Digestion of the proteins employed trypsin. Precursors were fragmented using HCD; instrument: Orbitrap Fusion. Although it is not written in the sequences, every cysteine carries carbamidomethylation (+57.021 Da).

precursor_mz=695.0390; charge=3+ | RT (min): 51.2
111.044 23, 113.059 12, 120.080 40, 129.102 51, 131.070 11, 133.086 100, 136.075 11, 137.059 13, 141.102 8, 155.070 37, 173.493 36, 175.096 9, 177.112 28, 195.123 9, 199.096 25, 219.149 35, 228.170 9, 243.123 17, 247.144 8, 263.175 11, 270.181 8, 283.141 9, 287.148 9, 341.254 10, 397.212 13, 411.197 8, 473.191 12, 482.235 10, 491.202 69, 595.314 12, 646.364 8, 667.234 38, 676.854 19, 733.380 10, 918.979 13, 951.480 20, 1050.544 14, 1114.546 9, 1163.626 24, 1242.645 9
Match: VFPANQAIKYFATDGKQGK (90%)
Calculated monoisotopic mass: 2082.0898 Da
Bond coverage: 5 of 18
Measured neutral mass: 2082.095 Da
Order not fixed by the main ion series: V1-F2, P3-I8, F11-A12, T13-K19
Fragment annotation:
111.044 23 <?>, 113.059 12 <?>, 120.080 40 <imm(F)>, 129.102 51 <y1-H2O+>, 131.070 11 <?>, 133.086 100 <?>, 136.075 11 <imm(Y)>, 137.059 13 <?>, 141.102 8 <?>, 155.070 37 <?>, 173.493 36 <?>, 175.096 9 <?>, 177.112 28 <?>, 195.123 9 <?>, 199.096 25 <?>, 219.149 35 <a2+>, 228.170 9 <?>, 243.123 17 <?>, 247.144 8 <b2+>, 263.175 11 <?>, 270.181 8 <?>, 283.141 9 <?>, 287.148 9 <?>, 341.254 10 <?>, 397.212 13 <?>, 411.197 8 <?>, 473.191 12 <?>, 482.235 10 <?>, 491.202 69 <?>, 595.314 12 <?>, 646.364 8 <?>, 667.234 38 <?>, 676.854 19 <?>, 733.380 10 <y7+>, 918.979 13 <y17++>, 951.480 20 <y9+>, 1050.544 14 <?>, 1114.546 9 <y10+>, 1163.626 24 <?>, 1242.645 9 <y11+>